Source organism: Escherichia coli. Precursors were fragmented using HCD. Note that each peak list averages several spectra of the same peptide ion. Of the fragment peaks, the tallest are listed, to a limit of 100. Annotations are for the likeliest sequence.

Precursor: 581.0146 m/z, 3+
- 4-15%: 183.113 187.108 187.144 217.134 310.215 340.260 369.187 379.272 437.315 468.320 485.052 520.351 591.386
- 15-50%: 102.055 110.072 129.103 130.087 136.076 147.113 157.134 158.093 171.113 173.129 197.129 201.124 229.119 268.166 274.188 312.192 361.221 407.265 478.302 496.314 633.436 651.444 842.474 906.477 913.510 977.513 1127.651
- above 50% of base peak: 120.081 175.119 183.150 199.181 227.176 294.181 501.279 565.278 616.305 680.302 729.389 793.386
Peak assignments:
y(1)	175.119
y(2)	274.188
y(3)	361.221
y(5)	565.278
y(6)	680.302
y(7)	793.386
y(8)	906.477
y(9)	977.513
b(2)	227.176
b(3)	340.260
b(4)	437.315
b(6)	651.444
y(1)-17	158.093
y(5)-64	501.279
y(6)-64	616.305
y(7)-64	729.389
y(8)-64	842.474
y(9)-64	913.510
y(11)-64	1127.651
b(6)-18	633.436
a(2)	199.181
int. PLT-18	294.181
int. PLT	312.192
int. PLTLA	496.314
Best hit: ILLPLTLAILDGM[+15.9949]SVR
Confidence in the match: confident, 99%
Molecular formula: C79H141N19O22S | Intensity explained: 64% | Source protein: Chemotaxis protein CheA (cheA, P07363) | Residues: 503-518 | Residues whose order the peaks leave open: L5-T6, G12-M13